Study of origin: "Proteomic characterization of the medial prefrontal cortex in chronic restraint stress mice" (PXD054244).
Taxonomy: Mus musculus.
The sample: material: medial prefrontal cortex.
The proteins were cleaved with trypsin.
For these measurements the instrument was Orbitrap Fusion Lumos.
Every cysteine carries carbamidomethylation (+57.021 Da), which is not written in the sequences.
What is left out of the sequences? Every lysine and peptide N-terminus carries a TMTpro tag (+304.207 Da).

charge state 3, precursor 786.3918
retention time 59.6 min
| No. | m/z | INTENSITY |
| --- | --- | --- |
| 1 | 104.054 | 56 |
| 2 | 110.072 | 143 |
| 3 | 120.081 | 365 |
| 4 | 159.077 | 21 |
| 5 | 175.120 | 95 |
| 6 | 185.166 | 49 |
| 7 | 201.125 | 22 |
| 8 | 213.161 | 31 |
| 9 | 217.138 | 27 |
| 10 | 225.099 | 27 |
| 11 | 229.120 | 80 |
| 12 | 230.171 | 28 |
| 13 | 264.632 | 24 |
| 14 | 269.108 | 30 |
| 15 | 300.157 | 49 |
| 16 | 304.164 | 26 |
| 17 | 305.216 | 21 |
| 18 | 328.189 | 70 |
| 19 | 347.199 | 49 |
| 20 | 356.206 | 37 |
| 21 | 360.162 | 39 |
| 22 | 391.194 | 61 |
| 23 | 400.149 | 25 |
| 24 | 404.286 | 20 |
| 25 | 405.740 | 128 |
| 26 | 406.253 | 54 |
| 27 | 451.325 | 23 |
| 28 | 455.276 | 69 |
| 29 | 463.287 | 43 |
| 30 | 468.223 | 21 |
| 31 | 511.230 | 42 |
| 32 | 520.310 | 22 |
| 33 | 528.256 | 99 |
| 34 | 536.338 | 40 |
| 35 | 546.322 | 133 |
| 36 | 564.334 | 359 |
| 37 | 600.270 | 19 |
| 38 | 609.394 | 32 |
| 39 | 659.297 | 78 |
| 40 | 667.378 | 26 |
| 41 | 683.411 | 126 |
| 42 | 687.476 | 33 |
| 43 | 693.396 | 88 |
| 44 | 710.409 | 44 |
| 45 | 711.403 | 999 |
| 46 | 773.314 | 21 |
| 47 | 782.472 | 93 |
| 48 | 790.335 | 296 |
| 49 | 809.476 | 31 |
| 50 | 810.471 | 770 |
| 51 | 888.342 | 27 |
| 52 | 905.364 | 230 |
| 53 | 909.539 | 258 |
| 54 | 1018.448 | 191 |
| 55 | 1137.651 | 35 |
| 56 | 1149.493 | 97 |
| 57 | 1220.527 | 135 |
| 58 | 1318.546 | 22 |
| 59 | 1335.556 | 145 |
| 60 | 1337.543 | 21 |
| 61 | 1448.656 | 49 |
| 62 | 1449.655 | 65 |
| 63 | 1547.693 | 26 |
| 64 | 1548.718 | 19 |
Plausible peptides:
1. TGTFVVIDAMLDMMHSER | 90%
PTMs: only the fixed ones | Monoisotopic mass: 2356.1550 Da | Error: -0.6 ppm | Explained intensity: 87% | Backbone bonds with an ion: 16 of 17 | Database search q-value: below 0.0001 | Neutral mass: 2356.154 Da
Fragment ions: y1 at 175.120, y2 at 304.164, y3 at 391.194, y4 at 528.256, y4++ at 264.632, y5 at 659.297, y6 at 790.335, y7 at 905.364, y8 at 1018.448, y9 at 1149.493, y10 at 1220.527, y11 at 1335.556, b2 at 463.287, b3 at 564.334, b4 at 711.403, b5 at 810.471, b6 at 909.539, b8 at 1137.651, y4-NH3 at 511.230, y6-NH3 at 773.314, y7-NH3 at 888.342, b3-H2O at 546.322, b4-H2O at 693.396, a3 at 536.338, a4 at 683.411, a5 at 782.472, int. GT at 159.077, int. VI-CO at 185.166, int. ID-CO at 201.125, int. VI at 213.161, int. HS at 225.099, int. ID at 229.120, int. MH at 269.108, int. IDA at 300.157, int. VID at 328.189, int. MLD at 360.162, int. MMH at 400.149, Imm-M at 104.054, Imm-H at 110.072, Imm-F at 120.081, whole tag at 305.216